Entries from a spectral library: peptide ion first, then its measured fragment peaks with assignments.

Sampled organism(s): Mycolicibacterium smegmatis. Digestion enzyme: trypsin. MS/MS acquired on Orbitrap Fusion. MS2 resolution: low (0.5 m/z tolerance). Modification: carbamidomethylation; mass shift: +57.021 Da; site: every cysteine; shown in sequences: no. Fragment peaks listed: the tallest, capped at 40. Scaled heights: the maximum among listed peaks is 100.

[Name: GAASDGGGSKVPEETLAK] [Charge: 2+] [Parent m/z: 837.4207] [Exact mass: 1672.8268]
1) (129.11 61) <b2>
2) (130.10 19)
3) (147.10 30) <y1>
4) (155.07 15)
5) (200.11 36) <b3>
6) (201.12 11)
7) (218.21 60) <y2>
8) (227.07 10)
9) (269.22 8) <b4-H2O>
10) (287.15 12) <b4>
11) (331.28 22) <y3>
12) (356.15 19)
13) (432.31 25) <y4>
14) (439.19 10)
15) (457.26 10)
16) (486.34 9)
17) (552.23 11)
18) (561.42 17) <y5>
19) (570.33 9)
20) (637.03 39) <y13 2+>
21) (642.28 11) <b9-H2O>
22) (660.29 10) <b9>
23) (663.47 11)
24) (672.70 10)
25) (694.66 12) <y14 2+>
26) (729.26 9)
27) (738.14 41) <y15 2+>
28) (759.37 9)
29) (773.65 19) <y16 2+>
30) (787.52 100) <y7>
31) (788.50 49) <y7 13C>
32) (789.43 11)
33) (828.78 19) <parent-H2O 2+>
34) (869.50 18) <b11-H2O or y8-NH3>
35) (870.44 9)
36) (886.56 25) <y8>
37) (887.46 55) <b11>
38) (888.46 25) <b11 13C>
39) (1272.70 12) <y13>
40) (1273.73 10) <y13 13C>
Match confidence: 99%

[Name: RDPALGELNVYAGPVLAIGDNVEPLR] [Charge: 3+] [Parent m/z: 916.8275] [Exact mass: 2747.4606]
1) (129.21 23) <a1>
2) (136.09 65) <imm. Y>
3) (155.06 22)
4) (169.21 49)
5) (175.19 38) <y1>
6) (185.20 19) <b3 2+>
7) (197.10 37)
8) (200.26 20)
9) (228.12 20)
10) (272.13 20) <b2>
11) (285.14 27)
12) (355.23 22)
13) (381.27 21)
14) (385.26 53) <y3>
15) (386.22 28)
16) (483.76 20) <b9 2+>
17) (501.30 22)
18) (514.30 27) <y4>
19) (533.49 56) <b10 2+>
20) (553.42 31) <b5>
21) (590.41 22)
22) (727.45 38) <y6>
23) (739.35 32) <b7>
24) (786.48 31)
25) (787.42 32)
26) (788.34 27)
27) (899.48 100) <y8>
28) (900.46 47) <y8 13C>
29) (901.36 22)
30) (966.48 43) <b9>
31) (1012.57 37) <y9>
32) (1013.57 35)
33) (1065.53 19) <b10>
34) (1066.56 26) <y10-NH3>
35) (1083.59 58) <y10>
36) (1084.58 30) <y10 13C>
37) (1196.66 21) <y11>
38) (1228.59 21) <b11>
39) (1299.72 24) <b12>
40) (1356.67 33) <b13>
Match confidence: 99%

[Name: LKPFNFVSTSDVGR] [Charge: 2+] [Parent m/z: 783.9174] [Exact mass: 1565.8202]
1) (129.12 100)
2) (130.05 9)
3) (173.09 10)
4) (175.17 23) <y1>
5) (197.17 7)
6) (199.19 9)
7) (201.20 7)
8) (213.18 8)
9) (217.14 28)
10) (242.20 17) <b2>
11) (245.14 18)
12) (254.12 8)
13) (262.11 8)
14) (331.18 29) <y3>
15) (359.16 27)
16) (360.17 7)
17) (446.17 8) <y4>
18) (478.31 11)
19) (488.11 9)
20) (489.28 13)
21) (502.32 7)
22) (506.16 19)
23) (516.33 7) <y5-NH3>
24) (533.27 14) <y5>
25) (560.31 8)
26) (634.32 10) <y6>
27) (663.40 21) <y12 2+>
28) (721.42 55) <y7>
29) (722.39 9) <y7 13C>
30) (727.41 8) <y13 2+>
31) (820.45 25) <y8>
32) (821.33 12) <y8 13C>
33) (967.48 26) <y9>
34) (1081.55 43) <y10>
35) (1082.58 9) <y10 13C>
36) (1134.52 9)
37) (1228.60 17) <y11>
38) (1229.59 9) <y11 13C>
39) (1325.65 58) <y12>
40) (1326.65 24) <y12 13C>
Match confidence: 99%

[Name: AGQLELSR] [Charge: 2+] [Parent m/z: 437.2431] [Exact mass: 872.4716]
1) (129.13 94) <b2>
2) (136.11 12)
3) (146.09 20)
4) (149.16 12)
5) (158.09 15) <y1-NH3>
6) (169.10 13)
7) (175.12 73) <y1>
8) (185.17 29)
9) (186.09 26)
10) (197.12 25)
11) (215.23 10)
12) (217.08 13)
13) (229.08 10) <a3>
14) (240.08 15) <b3-NH3>
15) (243.21 15)
16) (245.14 16) <y2-NH3>
17) (254.12 14)
18) (257.12 25) <b3>
19) (262.10 48) <y2>
20) (288.23 17)
21) (314.86 14)
22) (358.29 12)
23) (364.32 33)
24) (370.35 15) <b4>
25) (375.21 57) <y3>
26) (387.25 32)
27) (388.34 12)
28) (432.59 15)
29) (486.28 15) <y4-H2O>
30) (487.24 12)
31) (500.38 59)
32) (501.36 22)
33) (504.30 86) <y4>
34) (505.15 16) <y4 13C>
35) (617.37 100) <y5>
36) (618.36 36) <y5 13C>
37) (628.49 24)
38) (728.46 15)
39) (745.37 15) <y6>
40) (802.41 12) <y7>
Match confidence: 99%

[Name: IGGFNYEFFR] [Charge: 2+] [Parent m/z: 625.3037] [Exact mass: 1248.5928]
1) (129.10 30)
2) (136.13 73) <imm. Y>
3) (159.15 64)
4) (170.04 46)
5) (175.08 71) <y1>
6) (183.03 28)
7) (185.09 100)
8) (187.14 47)
9) (188.06 25)
10) (201.17 38)
11) (213.13 55)
12) (217.24 28)
13) (219.15 26)
14) (221.19 40)
15) (225.00 32)
16) (227.11 29)
17) (229.06 27)
18) (245.05 33)
19) (286.32 27)
20) (294.97 27)
21) (296.05 31)
22) (303.14 26)
23) (322.19 30) <y2>
24) (369.20 30)
25) (468.95 50)
26) (491.78 24)
27) (504.12 32)
28) (505.14 32)
29) (507.11 31)
30) (531.34 32)
31) (553.43 48)
32) (557.63 52)
33) (598.33 40) <y4>
34) (761.32 25) <y5>
35) (801.18 24)
36) (875.47 36) <y6>
37) (889.41 48)
38) (898.18 47)
39) (1136.58 51) <y9>
40) (1137.54 25) <y9 13C>
Match confidence: 99%